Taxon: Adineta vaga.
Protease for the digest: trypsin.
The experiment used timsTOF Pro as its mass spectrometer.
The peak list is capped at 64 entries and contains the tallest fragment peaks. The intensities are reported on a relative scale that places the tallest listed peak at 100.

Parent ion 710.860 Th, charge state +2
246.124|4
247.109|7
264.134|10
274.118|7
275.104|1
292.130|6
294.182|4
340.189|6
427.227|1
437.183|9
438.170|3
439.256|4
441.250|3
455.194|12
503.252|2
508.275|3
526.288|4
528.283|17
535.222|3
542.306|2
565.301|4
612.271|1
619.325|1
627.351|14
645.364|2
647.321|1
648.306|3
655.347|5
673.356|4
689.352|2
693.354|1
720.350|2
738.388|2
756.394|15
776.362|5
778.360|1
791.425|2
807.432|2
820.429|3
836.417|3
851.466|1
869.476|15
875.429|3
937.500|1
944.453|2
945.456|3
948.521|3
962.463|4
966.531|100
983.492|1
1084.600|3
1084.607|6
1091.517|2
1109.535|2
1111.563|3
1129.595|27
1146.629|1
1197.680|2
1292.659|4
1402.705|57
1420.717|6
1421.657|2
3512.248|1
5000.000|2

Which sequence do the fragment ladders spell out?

The neutral mass calculated from the precursor m/z 710.860 and charge 2+ is 1419.705 Da.

y ladder from the C-terminus, baseline water + proton = 19.018:
y2 294.182: +275.164 = a gap that fits F + K (order open)
y3 441.250: +147.068 = F
y4 528.283: +87.033 = S
y5 627.351: +99.068 = V
y6 756.394: +129.043 = E
y7 869.476: +113.082 = L/I
y8 966.531: +97.055 = P
y9 1129.595: +163.064 = Y
y10 1292.659: +163.064 = Y
The last y ion falls 128.05 short of MH+, which corresponds to Q

Beginning at a proton (1.007), read the b ions from the N-terminus:
b2 292.130: +291.123 = a gap that fits Q + Y (order open)
b3 455.194: +163.064 = Y

Putting the steps together: QYYPLEVSF[275.164 Da]. This is not a full sequence. L = Leu or Ile.

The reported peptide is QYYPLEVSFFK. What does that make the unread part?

Gap 275.164 -> FK (275.163)
Total: 1419.707 Da calculated, 1419.705 Da from the precursor.

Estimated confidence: 99%
Annotation:
a2	264.134
b2-H2O	274.118
b2-NH3	275.104
b2	292.130
y2	294.182
PLE internal	340.189
b3-H2O	437.183
b3-NH3	438.170
PLEV internal	439.256
y3	441.250
b3	455.194
YPLE internal	503.252
PLEVS internal	526.288
y4	528.283
b4-NH3	535.222
y9 2+	565.301
y5	627.351
b5-H2O	647.321
b5-NH3	648.306
PLEVSF internal	673.356
y6-H2O	738.388
y6	756.394
b6-H2O	776.362
y7-H2O	851.466
y7	869.476
b7-H2O	875.429
y8-H2O	948.521
b8-H2O	962.463
y8	966.531
b9-H2O	1109.535
y9	1129.595
y10	1292.659
precursor	1420.717